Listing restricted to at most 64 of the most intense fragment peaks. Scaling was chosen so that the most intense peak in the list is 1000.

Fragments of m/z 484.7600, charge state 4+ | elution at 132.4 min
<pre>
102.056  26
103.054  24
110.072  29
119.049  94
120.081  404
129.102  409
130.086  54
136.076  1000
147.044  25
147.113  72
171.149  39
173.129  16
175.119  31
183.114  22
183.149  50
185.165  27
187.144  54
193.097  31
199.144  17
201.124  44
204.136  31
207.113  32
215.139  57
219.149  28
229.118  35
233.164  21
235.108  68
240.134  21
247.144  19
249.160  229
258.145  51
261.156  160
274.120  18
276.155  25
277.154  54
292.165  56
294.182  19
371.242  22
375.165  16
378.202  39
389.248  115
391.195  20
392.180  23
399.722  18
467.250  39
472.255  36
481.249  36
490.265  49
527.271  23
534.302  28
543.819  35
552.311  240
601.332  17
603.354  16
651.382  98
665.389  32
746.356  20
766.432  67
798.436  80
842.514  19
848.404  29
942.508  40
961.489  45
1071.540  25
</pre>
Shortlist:
#1 YLDFKVVEGSFVYKGGK: 0.99
Mods: none
Mass error: -1.7 ppm
Matched intensity: 76%
Cleavages seen: 11 of 16
Source protein: Rab GDP dissociation inhibitor alpha (GDI1, P31150)
Taxon: Homo sapiens
Residues whose order the peaks leave open: Y1-L2, F4-V7, G9-S10
Identified fragments: 136.076 [imm(Y)], 129.102 [y1-H2O], 120.081 [imm(F)], 552.311 [y5], 249.160 [a2], 261.156 [y3], 389.248 [y4], 651.382 [y6], 798.436 [y7], 147.113 [y1], 235.108 [int SF], 292.165 [int YK], 130.086 [y1-NH3], 277.154 [b2], 490.265 [int DFKV], 201.124 [int LD-CO], 942.508 [y9], 171.149 [int VV-CO], 229.118 [int LD], 207.113 [int SF-CO], 204.136 [y2], 219.149 [int FV-CO], 102.056 [imm(E)], 1071.540 [y10], 527.271 [y10-H2O++], 392.180 [b3], 371.242 [y4-H2O], 391.195 [int DFK], 247.144 [int FV], 399.722 [y7++], 199.144 [int VV]

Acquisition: organism=Homo sapiens. Conditions of this sample: material: primary fibroblasts; treatment: untreated control; extract: cytoplasmic fraction; method: LC-MS/MS data-dependent, Q Exactive, label-free. Proteolysis: trypsin. Note that fragmentation was by HCD.